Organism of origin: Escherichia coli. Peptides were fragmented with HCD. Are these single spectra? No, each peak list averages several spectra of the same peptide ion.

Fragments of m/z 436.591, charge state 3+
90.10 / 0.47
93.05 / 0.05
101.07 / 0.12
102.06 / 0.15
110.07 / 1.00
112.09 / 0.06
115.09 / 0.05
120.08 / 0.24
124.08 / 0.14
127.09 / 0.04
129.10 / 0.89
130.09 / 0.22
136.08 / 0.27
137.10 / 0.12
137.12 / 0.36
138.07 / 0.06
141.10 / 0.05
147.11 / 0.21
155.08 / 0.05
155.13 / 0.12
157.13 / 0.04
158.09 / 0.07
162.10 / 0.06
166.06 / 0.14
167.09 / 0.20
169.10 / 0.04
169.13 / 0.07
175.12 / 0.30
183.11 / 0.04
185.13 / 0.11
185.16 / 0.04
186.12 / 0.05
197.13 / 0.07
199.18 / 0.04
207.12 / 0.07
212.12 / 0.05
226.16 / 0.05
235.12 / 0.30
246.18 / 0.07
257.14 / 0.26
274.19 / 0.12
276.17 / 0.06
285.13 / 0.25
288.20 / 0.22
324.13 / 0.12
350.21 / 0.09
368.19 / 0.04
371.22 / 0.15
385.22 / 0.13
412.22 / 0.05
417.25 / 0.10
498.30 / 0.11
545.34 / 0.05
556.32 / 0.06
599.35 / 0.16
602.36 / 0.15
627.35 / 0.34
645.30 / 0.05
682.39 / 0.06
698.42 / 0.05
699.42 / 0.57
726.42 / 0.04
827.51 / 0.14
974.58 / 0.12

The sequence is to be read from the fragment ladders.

Neutral mass 1306.751 Da (precursor m/z 436.591, 3+).

The y ladder begins at 19.018 (water plus a proton) and is read from the C-terminus:
y1 175.12: +156.10 = R
y2 288.20: +113.08 = L/I
y3 417.25: +129.05 = E
y4 545.34: +128.09 = K
y5 602.36: +57.02 = G
y6 699.42: +97.06 = P
y7 827.51: +128.09 = K
y8 974.58: +147.07 = F
Last y ion to MH+: 333.18 = an unassigned stretch

These singly charged ions give only part of the sequence: {333.18}FKPGKELR. I and L are not distinguished.

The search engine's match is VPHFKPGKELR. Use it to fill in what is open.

VPH weighs 333.180, for the gap of 333.18.
The peptide's calculated mass is 1306.751 Da.

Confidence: very high, 99%
Peak labels: 102.06 -> E immonium; 110.07 -> H immonium; 112.09 -> R-NH3 immonium; 120.08 -> F immonium; 158.09 -> y1-NH3; 169.13 -> a2; 175.12 -> y1; 197.13 -> b2; 288.20 -> y2; 350.21 -> y6 2+; 371.22 -> y9 3+; 412.22 -> internal-PGKE; 417.25 -> y3; 545.34 -> y4; 556.32 -> y9 2+; 602.36 -> y5; 682.39 -> y6-NH3; 699.42 -> y6; 827.51 -> y7; 974.58 -> y8